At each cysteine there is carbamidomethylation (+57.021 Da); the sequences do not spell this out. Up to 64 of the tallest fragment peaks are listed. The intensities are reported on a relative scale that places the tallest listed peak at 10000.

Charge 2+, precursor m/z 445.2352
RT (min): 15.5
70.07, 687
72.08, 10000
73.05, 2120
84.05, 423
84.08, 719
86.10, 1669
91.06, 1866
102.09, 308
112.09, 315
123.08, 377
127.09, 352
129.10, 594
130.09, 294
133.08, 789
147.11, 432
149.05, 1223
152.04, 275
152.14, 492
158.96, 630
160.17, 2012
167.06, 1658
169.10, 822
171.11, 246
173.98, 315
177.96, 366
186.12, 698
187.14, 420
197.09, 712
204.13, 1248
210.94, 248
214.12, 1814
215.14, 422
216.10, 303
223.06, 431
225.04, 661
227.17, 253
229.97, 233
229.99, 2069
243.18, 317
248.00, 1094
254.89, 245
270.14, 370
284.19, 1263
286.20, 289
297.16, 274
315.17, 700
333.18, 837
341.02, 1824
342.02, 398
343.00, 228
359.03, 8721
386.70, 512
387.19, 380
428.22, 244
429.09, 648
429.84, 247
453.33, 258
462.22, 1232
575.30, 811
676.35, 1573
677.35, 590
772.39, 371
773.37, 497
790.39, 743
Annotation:
72.08: imm V
84.05: imm E-H2O
84.08: imm K-NH3
86.10: imm L/I
129.10: y(1)-H2O
130.09: y(1)-NH3
147.11: y(1)
186.12: a(2)
197.09: b(2)-NH3
204.13: y(2)
214.12: b(2)
297.16: b(3)-H2O
315.17: b(3)
333.18: y(3)
386.70: y(7)-H2O^2+
387.19: y(7)-NH3^2+
462.22: y(4)
575.30: y(5)
676.35: y(6)
772.39: y(7)-H2O
773.37: y(7)-NH3
790.39: y(7)
ID: VNTLEEGK 0.99
Modified residues: none; Chemical formula: C37H64N10O15; Monoisotopic mass: 888.4553 Da; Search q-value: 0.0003; Measured neutral mass: 888.456 Da; Stretches of unproven order: none

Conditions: The sample material stems from Mus musculus. Recorded for this sample: material: cerebrospinal fluid; extract: ENRICH-iST bead enrichment. Digestion was done with trypsin. MS used: Q Exactive.